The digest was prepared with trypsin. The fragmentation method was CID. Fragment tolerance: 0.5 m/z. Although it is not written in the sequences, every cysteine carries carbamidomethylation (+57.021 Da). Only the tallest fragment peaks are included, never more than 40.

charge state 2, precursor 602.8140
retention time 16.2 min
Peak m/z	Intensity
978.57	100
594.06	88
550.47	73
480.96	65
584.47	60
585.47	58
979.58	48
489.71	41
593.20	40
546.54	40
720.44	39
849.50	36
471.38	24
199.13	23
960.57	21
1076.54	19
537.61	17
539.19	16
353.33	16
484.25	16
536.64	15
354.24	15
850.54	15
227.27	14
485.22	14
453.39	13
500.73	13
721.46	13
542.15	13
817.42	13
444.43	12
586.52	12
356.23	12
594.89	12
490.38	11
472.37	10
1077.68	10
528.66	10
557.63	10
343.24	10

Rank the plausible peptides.
LIEEGCDIKK
Confidence in the match: firm
Alternatives: none

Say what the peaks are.
a2 = 199.13; b2 = 227.27; b3 = 356.23; y8++ = 489.71; y9++ = 546.54; prec-H2O++ = 594.06; y6 = 720.44; y6 M+1 = 721.46; b7 = 817.42; y7 = 849.50; y7 M+1 = 850.54; y8-H2O = 960.57; y8 = 978.57; y8 M+1 = 979.58

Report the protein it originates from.
Succinate--CoA ligase [ADP-forming] subunit beta (sucC, P80886), residues 97 to 106.

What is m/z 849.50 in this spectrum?
m/z 849.50: y7, the last 7 residues (EGCDIKK), charge 1+.

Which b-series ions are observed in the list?
b2, b3 and b7.

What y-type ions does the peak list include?
y6, y7, y8 and y9.